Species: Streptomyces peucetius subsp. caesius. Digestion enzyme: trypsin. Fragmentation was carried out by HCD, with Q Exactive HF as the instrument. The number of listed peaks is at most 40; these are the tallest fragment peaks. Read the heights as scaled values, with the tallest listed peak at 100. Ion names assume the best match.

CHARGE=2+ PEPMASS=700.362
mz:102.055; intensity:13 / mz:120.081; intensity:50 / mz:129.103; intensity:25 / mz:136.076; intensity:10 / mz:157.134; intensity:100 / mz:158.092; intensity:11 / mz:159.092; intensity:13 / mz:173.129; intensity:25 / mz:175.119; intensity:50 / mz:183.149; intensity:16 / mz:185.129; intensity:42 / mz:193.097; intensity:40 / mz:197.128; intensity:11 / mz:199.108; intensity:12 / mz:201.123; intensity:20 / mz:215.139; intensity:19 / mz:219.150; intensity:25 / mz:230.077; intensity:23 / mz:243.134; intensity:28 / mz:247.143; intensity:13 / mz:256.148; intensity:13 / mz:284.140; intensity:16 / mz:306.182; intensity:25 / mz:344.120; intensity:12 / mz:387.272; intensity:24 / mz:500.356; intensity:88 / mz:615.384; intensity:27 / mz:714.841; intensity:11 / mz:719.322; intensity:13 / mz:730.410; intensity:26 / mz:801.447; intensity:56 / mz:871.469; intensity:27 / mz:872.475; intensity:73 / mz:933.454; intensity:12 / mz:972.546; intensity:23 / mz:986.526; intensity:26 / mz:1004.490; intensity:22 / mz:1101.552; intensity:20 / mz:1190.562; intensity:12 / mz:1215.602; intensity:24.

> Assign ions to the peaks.
157.134 a2; 185.129 b2; 230.077 internal ND; 344.120 internal NDN; 387.272 y3; 500.356 y4; 615.384 y5; 730.410 y6; 801.447 y7; 986.526 y9; 1101.552 y10; 1215.602 y11

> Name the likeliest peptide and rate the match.
AINDNAADDIRVL
ID confidence: 99%

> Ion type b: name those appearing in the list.
b2.

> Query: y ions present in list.
y3, y4, y5, y6, y7, y9, y10 and y11.

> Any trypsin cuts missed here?
1 found, after R11.